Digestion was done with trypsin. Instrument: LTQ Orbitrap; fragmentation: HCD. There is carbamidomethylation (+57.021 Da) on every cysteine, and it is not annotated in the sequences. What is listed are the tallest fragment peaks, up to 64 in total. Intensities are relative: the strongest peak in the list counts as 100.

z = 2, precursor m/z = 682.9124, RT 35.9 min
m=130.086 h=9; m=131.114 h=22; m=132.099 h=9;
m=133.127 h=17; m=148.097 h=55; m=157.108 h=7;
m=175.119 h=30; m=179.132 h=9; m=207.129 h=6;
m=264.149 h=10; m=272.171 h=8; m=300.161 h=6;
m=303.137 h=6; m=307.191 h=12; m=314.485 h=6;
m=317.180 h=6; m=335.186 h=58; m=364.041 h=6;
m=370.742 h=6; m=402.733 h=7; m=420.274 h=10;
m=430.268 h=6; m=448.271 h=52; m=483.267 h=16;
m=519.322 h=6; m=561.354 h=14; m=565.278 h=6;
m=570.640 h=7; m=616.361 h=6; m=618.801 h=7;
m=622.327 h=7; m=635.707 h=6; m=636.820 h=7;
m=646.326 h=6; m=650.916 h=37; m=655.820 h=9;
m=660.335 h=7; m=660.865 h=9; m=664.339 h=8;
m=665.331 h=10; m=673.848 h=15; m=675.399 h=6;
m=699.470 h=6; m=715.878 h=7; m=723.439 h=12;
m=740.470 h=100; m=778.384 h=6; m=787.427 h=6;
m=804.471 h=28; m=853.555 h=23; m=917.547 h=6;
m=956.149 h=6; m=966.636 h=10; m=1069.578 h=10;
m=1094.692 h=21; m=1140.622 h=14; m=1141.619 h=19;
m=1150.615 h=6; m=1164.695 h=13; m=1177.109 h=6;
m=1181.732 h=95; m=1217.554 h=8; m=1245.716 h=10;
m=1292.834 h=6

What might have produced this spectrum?
[+32.0564]-SSGALLPK[+32.0564]PQM[+15.9949]R
Assignment confidence: 90%
Other contenders: -

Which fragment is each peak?
y1-H2O at 157.108; y1 at 175.119; a2 at 179.132; b2 at 207.129; b3 at 264.149; a4 at 307.191; b4-H2O at 317.180; b4 at 335.186; y6++ at 402.733; a5 at 420.274; b5 at 448.271; y4-CH4SO at 483.267; b6 at 561.354; precursor-CH4SO++ at 650.916; y6-CH4SO at 740.470; y6 at 804.471; y7-CH4SO at 853.555; y7 at 917.547; y8-CH4SO at 966.636; y10-CH4SO at 1094.692; y11-CH4SO at 1181.732; y11 at 1245.716

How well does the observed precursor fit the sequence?
Calculated m/z: 682.9121; error: +0.4 ppm.

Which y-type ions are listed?
y1, y6, y7 and y11.